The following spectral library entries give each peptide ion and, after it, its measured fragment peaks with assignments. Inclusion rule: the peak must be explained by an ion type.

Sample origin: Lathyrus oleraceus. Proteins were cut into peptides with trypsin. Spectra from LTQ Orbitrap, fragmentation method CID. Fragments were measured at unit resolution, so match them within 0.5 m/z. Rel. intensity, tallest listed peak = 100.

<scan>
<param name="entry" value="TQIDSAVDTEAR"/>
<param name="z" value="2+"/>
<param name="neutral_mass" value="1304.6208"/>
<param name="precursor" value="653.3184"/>
<productMz>230.05 246.14 343.15 375.18 476.27 477.35 545.15 573.32 591.27 592.30 598.28 616.25 617.38 644.51 690.33 691.42 697.34 715.31 716.28 761.35 762.49 812.37 848.38 849.37 931.35 932.36 945.35 963.40 964.36 1058.47 1060.48 1061.46 1076.47 1077.42</productMz>
<int>32 6 12 6 14 2 7 3 46 9 8 13 4 25 41 9 7 17 5 20 5 2 27 6 3 2 4 68 20 7 4 1 100 37</int>
<label>"b2" "y2" "b3" "y3" "y4" "y4 13C" "b5" "y5-H2O" "y5" "y5 13C" "b6-H2O" "b6" "b6 13C" "precursor-H2O^2" "y6" "y6 13C" "b7-H2O" "b7" "b7 13C" "y7" "y7 13C" "b8-H2O" "y8" "y8 13C" "b9" "b9 13C" "y9-H2O" "y9" "y9 13C" "y10-H2O" "b10" "b10 13C" "y10" "y10 13C"</label>
</scan>
Match probability: 0.99

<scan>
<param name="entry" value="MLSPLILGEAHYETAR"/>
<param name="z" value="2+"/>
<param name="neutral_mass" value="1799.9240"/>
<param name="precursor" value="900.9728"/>
<productMz>347.19 476.24 524.32 542.34 630.34 637.33 639.32 640.37 655.41 656.47 735.58 750.50 768.45 770.05 776.33 777.43 779.12 825.53 847.41 848.36 976.42 977.41 1025.47 1033.37 1034.43 1128.60 1146.44 1147.47 1162.62 1163.48 1259.54 1260.70 1372.66 1469.70 1470.76</productMz>
<int>3 5 5 4 2 12 10 3 9 3 100 7 5 10 15 5 40 2 19 8 8 3 3 67 26 2 48 19 5 2 7 4 2 5 5</int>
<label>"y3" "y4" "b5-H2O" "b5" "y11^2" "b6-H2O" "y5" "y5 13C" "b6" "b6 13C" "y13^2" "b7-H2O" "b7" "y14-H2O^2" "y6" "y6 13C" "y14^2" "b8" "y7" "y7 13C" "y8" "y8 13C" "b10" "y9" "y9 13C" "y10-H2O" "y10" "y10 13C" "b11" "b11 13C" "y11" "y11 13C" "y12" "y13" "y13 13C"</label>
</scan>
Match probability: 0.99